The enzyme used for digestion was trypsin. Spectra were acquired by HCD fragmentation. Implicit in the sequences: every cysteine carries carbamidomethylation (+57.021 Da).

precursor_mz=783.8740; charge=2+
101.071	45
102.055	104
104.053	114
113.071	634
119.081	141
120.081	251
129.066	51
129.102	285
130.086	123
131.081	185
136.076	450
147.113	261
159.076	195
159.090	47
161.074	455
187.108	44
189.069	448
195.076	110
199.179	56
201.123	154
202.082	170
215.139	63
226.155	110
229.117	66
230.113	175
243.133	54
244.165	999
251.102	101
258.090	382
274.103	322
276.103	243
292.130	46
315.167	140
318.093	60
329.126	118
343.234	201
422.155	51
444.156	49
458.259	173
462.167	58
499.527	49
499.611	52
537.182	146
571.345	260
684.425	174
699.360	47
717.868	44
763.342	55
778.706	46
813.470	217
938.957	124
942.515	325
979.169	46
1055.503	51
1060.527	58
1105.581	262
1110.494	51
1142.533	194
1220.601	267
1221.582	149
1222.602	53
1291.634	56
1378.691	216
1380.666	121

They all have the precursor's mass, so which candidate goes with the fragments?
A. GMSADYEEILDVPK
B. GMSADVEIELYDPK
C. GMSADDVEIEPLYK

Choose A, GMSADYEEILDVPK. How many b and y ions does each candidate match? 15 for A, 9 for B and 8 for C.

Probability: 99%
Peak annotations: 147.11 y1, 244.17 y2, 343.23 y3, 458.26 y4, 571.35 y5, 684.43 y6, 813.47 y7, 942.52 y8, 1105.58 y9, 1220.60 y10, 1291.63 y11, 1378.69 y12, 189.07 b2, 276.10 b3, 462.17 b5, 129.10 y1-H2O, 130.09 y1-NH3, 226.16 y2-H2O, 258.09 b3-H2O, 329.13 b4-H2O, 444.16 b5-H2O, 161.07 a2, 131.08 SA-CO internal, 159.08 SA internal, 201.12 LD-CO internal, 215.14 EI-CO internal, 229.12 LD internal, 243.13 EI internal, 274.10 SAD internal, 422.16 YEE internal, 537.18 DYEE internal, 102.06 imm E, 104.05 imm M, 136.08 imm Y